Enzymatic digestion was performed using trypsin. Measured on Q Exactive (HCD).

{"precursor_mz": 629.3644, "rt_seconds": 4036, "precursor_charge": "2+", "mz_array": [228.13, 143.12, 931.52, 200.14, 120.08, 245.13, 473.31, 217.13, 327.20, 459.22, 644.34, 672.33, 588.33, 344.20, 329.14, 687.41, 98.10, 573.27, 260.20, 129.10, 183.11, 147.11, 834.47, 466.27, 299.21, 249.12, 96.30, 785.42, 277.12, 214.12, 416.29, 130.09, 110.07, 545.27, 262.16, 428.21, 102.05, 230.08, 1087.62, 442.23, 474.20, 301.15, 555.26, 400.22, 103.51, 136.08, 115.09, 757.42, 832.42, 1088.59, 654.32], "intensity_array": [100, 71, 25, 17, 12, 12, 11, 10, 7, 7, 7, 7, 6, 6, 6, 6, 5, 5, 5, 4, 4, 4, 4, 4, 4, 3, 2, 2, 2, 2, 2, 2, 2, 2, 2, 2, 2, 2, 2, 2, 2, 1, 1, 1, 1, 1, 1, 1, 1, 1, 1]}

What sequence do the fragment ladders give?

The precursor, m/z 629.3644 with charge state 2+, has neutral mass 1256.714 Da.

y ions, from the C-terminus, starting at water plus a proton (19.018):
y1 147.11: +128.09 = K
y2 260.20: +113.09 = L/I
y? 416.29: +156.09 = a gap that fits R, or G + V (order open)
y? 473.31: +57.02 = G
y? 588.33: +115.02 = D
y? 687.41: +99.08 = V
y? 834.47: +147.06 = F
y? 931.52: +97.05 = P
y? 1087.62: +156.10 = a gap that fits R, or G + V (order open)
What remains between the final y ion and the whole peptide (MH+)? 170.10 = L/I with the terminal +57.02

Stepping through the b ions from the N-terminus, beginning from a proton (1.007):
b2 228.13: +227.12 = a gap that fits A + R, or L/I + N, or Q + V (order open)
b3 327.20: +99.07 = V
b? 785.42: +458.22 = a gap, left open

Across the two ladders, b 228.13 to the complement of y 1087.62: 57.02 = G

Combined: [Carbamidomethyl]-LGVPFVDG(156.09 Da)LK. These steps give only the mass of each gap. Each L may be isoleucine.

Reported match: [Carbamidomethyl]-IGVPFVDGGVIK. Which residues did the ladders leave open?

GV weighs 156.090, for the gap of 156.09.
Peptide mass: 1256.713 Da (calculated).

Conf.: high
Annotated peaks:
F immonium: 120.08
y1-H2O: 129.10
y1-NH3: 130.09
a1: 143.12
y1: 147.11
a2: 200.14
GGV internal: 214.12
PF-CO internal: 217.13
b2: 228.13
DGG internal: 230.08
PF internal: 245.13
y2: 260.20
a3: 299.21
b3: 327.20
VDGG internal: 329.14
VPF internal: 344.20
y4: 416.29
PFVD internal: 459.22
y9²⁺: 466.27
y5: 473.31
PFVDGG internal: 573.27
y6: 588.33
y7: 687.41
a7: 757.42
b7: 785.42
y8: 834.47
y9: 931.52
y11: 1087.62